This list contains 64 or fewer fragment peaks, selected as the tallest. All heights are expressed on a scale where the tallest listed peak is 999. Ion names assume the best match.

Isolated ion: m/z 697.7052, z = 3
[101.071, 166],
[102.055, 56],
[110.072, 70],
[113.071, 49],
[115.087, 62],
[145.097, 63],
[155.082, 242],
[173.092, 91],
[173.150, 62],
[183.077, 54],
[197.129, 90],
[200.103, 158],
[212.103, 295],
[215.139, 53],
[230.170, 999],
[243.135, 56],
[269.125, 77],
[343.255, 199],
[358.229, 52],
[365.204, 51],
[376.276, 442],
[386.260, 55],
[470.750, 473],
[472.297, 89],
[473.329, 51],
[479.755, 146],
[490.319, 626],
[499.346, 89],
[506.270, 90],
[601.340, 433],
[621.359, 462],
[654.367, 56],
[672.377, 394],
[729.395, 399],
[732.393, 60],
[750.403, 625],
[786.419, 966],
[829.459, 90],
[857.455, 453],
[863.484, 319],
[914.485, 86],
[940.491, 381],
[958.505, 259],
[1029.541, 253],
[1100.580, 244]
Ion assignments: immonium Q (101.071) | immonium E (102.055) | int. AT-CO (145.097) | int. AT-H2O (155.082) | int. AT (173.092) | int. AQ (200.103) | int. IE-CO (215.139) | intact tag (230.170) | int. IE (243.135) | b_1 (343.255) | y_1 (376.276) | b_2 (472.297) | y_2 (490.319) | b_3 (601.340) | y_3 (621.359) | b_4-H2O (654.367) | b_4 (672.377) | b_5 (729.395) | y_4-H2O (732.393) | y_4 (750.403) | b_6 (786.419) | a_7 (829.459) | b_7 (857.455) | y_5 (863.484) | b_8-H2O (940.491) | b_8 (958.505) | b_9 (1029.541) | b_10 (1100.580)
First choice: (tmt)-LEEAGGATAAQIEMNK(tmt), 99%
Modifications: a TMT 6/10/11-plex tag on the N-terminus and a TMT 6/10/11-plex tag on K16
Error: -7.0 ppm
Explained intensity: 82%
Bond coverage: 15 of 15
Observed mass: 2090.094 Da
Residues whose order the peaks leave open: none

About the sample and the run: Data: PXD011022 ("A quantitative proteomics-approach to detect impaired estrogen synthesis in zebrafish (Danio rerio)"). The sample was taken from Danio rerio. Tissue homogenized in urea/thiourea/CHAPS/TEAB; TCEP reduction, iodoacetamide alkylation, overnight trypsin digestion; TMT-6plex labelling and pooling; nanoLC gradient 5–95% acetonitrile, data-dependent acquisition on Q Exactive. The sample: material: testis; time: 21 days exposure. Proteins were cut into peptides with trypsin. MS/MS acquired on Q Exactive.